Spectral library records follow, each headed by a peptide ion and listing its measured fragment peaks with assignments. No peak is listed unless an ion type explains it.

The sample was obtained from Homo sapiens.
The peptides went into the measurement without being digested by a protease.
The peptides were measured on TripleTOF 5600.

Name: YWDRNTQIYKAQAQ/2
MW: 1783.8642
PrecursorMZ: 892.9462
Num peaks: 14
147.073 31 y1
218.113 30 y2
545.307 29 y5
711.358 62 b11-H2O++
784.383 41 b12++
836.369 27 b6
964.421 100 b7
1049.520 51 a8
1077.514 63 b8
1212.579 71 a9
1240.572 60 b9
1368.671 38 b10
1411.696 38 a11
1439.710 32 b11
Assignment confidence: near certain

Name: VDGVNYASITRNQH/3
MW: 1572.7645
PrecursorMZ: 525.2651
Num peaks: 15
272.131 16 b3
428.232 26 y7++
463.758 19 y8++
545.286 16 y9++
602.294 47 y10++
655.324 23 y5
680.347 70 y12++
737.862 63 y13++
768.400 37 y6
838.434 22 y7-NH3
855.456 100 y7
902.458 26 b9-NH3
926.490 80 y8
1089.565 14 y9
1203.608 28 y10
Assignment confidence: near certain